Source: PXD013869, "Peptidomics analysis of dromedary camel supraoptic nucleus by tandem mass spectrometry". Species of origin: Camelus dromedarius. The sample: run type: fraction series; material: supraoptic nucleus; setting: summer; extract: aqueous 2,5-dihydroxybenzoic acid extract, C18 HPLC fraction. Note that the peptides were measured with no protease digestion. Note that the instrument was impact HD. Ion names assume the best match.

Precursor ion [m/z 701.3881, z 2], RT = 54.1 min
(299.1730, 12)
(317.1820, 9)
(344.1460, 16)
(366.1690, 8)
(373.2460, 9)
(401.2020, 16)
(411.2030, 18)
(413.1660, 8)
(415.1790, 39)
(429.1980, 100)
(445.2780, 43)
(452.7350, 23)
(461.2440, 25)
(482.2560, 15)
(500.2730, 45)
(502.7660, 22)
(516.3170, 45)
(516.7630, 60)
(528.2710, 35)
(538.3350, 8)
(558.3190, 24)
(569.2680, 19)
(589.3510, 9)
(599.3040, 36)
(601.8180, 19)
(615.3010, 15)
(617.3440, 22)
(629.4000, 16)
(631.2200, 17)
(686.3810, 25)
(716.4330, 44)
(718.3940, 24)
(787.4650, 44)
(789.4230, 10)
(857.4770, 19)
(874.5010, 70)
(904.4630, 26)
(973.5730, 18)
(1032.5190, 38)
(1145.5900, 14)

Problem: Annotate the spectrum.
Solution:
* 299.1730 = y3-H2O+
* 317.1820 = y3+
* 344.1460 = internal-DEV
* 401.2020 = a4+
* 415.1790 = internal-ADEV
* 429.1980 = b4+
* 445.2780 = y4+
* 500.2730 = a5+
* 516.3170 = y5+
* 528.2710 = b5+
* 615.3010 = b6+
* 629.4000 = y6+
* 716.4330 = y7+
* 787.4650 = y8+
* 857.4770 = y9-NH3+
* 874.5010 = y9+
* 973.5730 = y10+

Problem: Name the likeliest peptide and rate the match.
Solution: LADEVSASLAKQGL
Confidence: 0.99